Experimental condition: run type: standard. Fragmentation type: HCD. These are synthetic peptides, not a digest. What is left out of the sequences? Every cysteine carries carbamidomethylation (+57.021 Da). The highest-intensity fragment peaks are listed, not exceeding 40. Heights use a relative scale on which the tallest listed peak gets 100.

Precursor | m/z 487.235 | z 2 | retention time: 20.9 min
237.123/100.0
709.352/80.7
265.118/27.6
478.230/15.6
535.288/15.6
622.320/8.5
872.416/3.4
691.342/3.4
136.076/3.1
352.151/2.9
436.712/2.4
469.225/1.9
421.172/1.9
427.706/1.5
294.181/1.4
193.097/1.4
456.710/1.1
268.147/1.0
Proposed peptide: TYSSPGSFK - 0.99
Modified residues: none
Elemental formula: C44H64N10O15
Theoretical neutral mass: 972.4553 Da
Share of listed intensity explained: 98%
Bonds covered: 5 of 8
Neutral mass: 972.455 Da
Peak labels:
237.123/100.0 "a2"
709.352/80.7 "y7"
265.118/27.6 "b2"
478.230/15.6 "parent-18^2"
535.288/15.6 "y5"
622.320/8.5 "y6"
872.416/3.4 "y8"
691.342/3.4 "y7-18"
136.076/3.1 "immonium Y"
352.151/2.9 "b3"
436.712/2.4 "y8^2"
469.225/1.9 "n/a"
421.172/1.9 "b4-18"
427.706/1.5 "y8-18^2"
294.181/1.4 "y2"
193.097/1.4 "n/a"
456.710/1.1 "n/a"
268.147/1.0 "y5^2"